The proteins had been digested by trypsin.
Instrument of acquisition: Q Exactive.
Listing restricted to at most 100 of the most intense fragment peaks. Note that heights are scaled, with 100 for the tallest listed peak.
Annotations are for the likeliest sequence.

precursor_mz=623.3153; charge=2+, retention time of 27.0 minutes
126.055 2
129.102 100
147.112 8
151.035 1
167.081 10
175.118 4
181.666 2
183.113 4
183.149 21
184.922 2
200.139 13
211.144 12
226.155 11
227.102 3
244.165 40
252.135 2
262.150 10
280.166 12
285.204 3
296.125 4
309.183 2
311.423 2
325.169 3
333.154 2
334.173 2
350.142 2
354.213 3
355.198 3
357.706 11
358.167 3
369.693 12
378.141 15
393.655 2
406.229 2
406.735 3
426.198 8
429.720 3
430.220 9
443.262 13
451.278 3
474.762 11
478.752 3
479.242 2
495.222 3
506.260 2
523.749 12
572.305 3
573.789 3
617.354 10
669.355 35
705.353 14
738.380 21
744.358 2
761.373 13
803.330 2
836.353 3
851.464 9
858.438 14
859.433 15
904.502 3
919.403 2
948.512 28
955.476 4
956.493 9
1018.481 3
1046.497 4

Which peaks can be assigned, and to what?
147.112 y1 | 244.165 y2 | 443.262 y4 | 572.305 y5 | 669.355 y6 | 836.353 y7 | 1046.497 y9 | 523.749 y9^2 | 200.139 b2 | 129.102 y1-H2O | 226.155 y2-H2O | 354.213 y3-H2O | 355.198 y3-NH3 | 738.380 y7-H3PO4 | 369.693 y7-H3PO4^2 | 851.464 y8-H3PO4 | 948.512 y9-H3PO4 | 474.762 y9-H3PO4^2 | 183.113 b2-NH3 | 280.166 b3-NH3 | 378.141 internal PLS[Phospho] | 426.198 internal PEAQ

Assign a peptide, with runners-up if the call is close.
AKPLS[Phospho]PEAQPK
Certainty: almost certain, 99%

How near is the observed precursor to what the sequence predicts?
Calculated m/z: 623.3156; error: -0.4 ppm.

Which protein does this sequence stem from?
RNA-binding protein 33 (Rbm33, Q9CXK9), residues 812 to 822.

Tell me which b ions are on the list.
b2.

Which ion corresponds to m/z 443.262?
m/z 443.262 is y4: the last 4 residues (AQPK), charge 1+.